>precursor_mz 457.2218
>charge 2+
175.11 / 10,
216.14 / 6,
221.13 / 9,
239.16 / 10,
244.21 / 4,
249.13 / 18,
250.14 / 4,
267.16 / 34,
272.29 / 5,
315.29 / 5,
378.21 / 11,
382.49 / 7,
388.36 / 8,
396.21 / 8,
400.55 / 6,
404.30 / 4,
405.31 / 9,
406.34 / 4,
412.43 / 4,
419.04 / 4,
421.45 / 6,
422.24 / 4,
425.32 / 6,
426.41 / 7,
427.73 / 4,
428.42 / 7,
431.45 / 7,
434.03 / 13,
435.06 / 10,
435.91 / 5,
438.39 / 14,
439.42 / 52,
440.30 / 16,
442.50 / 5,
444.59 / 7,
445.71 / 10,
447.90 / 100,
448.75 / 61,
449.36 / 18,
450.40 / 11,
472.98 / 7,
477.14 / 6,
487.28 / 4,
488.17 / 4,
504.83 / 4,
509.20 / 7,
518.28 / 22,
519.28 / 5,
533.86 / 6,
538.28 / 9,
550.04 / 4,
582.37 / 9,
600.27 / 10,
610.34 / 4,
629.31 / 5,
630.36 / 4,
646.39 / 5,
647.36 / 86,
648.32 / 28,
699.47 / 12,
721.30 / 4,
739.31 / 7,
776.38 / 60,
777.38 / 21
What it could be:
1. HEELTER, 99%
Chemical formula: C37H60N12O15; Calculated monoisotopic mass: 912.4301 Da; Mass error: -1.2 ppm; Explained intensity: 52%; Backbone bonds with an ion: 6 of 6; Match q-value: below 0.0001; Neutral mass: 912.429 Da
Peaks accounted for: 175.11 = y1, 405.31 = y3, 518.28 = y4, 647.36 = y5, 776.38 = y6, 267.16 = b2, 396.21 = b3, 509.20 = b4, 610.34 = b5, 739.31 = b6, 629.31 = y5-H2O, 249.13 = b2-H2O, 378.21 = b3-H2O, 721.30 = b6-H2O, 239.16 = a2, 447.90 = precursor-H2O++, 519.28 = y4 M+1, 648.32 = y5 M+1, 777.38 = y6 M+1

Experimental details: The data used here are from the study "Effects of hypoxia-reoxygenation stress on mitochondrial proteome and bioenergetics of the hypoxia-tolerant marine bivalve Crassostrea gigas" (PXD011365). Biological source: Magallana gigas. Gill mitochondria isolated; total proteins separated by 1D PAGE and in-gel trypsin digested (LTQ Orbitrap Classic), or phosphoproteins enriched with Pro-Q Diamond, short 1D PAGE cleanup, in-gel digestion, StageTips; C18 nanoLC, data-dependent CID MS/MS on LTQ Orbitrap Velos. Conditions of this sample: material: gill mitochondria; extract: phosphoprotein-enriched mitochondrial proteins. Cleavage enzyme: trypsin. Low-resolution MS/MS; allow 0.5 m/z on fragment masses.